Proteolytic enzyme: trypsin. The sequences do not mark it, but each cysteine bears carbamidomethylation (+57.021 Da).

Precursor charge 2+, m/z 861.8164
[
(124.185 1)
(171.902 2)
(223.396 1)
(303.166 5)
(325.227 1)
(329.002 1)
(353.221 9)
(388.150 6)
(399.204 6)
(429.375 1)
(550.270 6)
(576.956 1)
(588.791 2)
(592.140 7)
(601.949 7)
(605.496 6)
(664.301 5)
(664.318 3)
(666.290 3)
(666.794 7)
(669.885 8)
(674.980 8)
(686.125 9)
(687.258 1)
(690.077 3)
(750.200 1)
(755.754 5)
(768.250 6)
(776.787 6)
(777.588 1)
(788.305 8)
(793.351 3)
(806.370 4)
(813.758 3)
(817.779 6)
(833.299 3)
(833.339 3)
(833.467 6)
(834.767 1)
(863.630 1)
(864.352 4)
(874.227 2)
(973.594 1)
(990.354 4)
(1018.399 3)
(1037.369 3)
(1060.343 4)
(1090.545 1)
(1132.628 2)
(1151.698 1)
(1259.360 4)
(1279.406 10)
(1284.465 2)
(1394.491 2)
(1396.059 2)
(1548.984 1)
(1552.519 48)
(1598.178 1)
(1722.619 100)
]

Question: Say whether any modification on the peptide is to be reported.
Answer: Yes, as follows: phosphorylation on Y5 and phosphorylation on Y6.

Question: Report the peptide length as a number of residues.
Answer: Residues: 12.

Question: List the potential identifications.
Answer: GLCLY[+79.9663]Y[+79.9663]EDCIEK (0.99)

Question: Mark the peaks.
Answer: 664.301 [y5]; 687.258 [b5]; 768.250 [y10-NH3 2+]; 793.351 [y6]; 833.299 [y11 2+]; 1279.406 [y8]; 1552.519 [y10]; 1722.619 [precursor]

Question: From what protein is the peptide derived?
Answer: DnaJ homolog subfamily C member 7 (DNAJC7, Q99615), residues 217 to 228.

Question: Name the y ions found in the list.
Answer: y5, y6, y8, y10 and y11.